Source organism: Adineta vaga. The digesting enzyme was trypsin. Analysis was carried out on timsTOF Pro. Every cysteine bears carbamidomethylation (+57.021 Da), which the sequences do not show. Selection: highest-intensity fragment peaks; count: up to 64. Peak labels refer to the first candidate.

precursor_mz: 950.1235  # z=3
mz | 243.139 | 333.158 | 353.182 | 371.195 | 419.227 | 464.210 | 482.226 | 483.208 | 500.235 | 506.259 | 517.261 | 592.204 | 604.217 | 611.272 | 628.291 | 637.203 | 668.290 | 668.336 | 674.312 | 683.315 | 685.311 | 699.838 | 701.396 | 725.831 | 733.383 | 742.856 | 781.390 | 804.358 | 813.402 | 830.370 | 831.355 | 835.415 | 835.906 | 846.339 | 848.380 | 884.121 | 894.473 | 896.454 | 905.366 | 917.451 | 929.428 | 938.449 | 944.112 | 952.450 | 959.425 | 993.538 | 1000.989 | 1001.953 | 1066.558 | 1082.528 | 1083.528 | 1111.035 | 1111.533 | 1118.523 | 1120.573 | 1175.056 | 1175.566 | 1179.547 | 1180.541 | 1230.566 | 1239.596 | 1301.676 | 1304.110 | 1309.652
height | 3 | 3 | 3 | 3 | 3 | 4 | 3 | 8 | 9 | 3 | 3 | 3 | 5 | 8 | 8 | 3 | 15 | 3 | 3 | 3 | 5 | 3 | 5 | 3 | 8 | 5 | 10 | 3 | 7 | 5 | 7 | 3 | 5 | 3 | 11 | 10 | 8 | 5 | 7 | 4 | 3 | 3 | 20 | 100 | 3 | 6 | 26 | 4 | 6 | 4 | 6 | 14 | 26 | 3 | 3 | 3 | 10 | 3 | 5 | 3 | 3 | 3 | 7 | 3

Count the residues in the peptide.
Peptide length = 25 residues.

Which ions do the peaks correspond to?
353.182 is b3-H2O, 371.195 is b3, 482.226 is b4-H2O, 483.208 is b4-NH3, 500.235 is b4, 611.272 is b5-NH3, 628.291 is b5, 668.290 is b6-NH3, 685.311 is b6, 733.383 is y6, 830.370 is b7-H2O, 831.355 is b7-NH3, 835.415 is y15++, 848.380 is b7, 896.454 is y7, 944.112 is p-H2O+++, 952.450 is y17++, 1000.989 is y18++, 1066.558 is y9, 1082.528 is y19++, 1111.035 is y20++, 1111.533 is y20++ iso1, 1175.056 is y21++, 1179.547 is b10, 1230.566 is y22-H2O++, 1239.596 is y22++, 1304.110 is y23++, 1309.652 is y11

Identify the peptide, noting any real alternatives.
1) QLEEQGYPAYTTSAGWLGYSDDKIR: 99%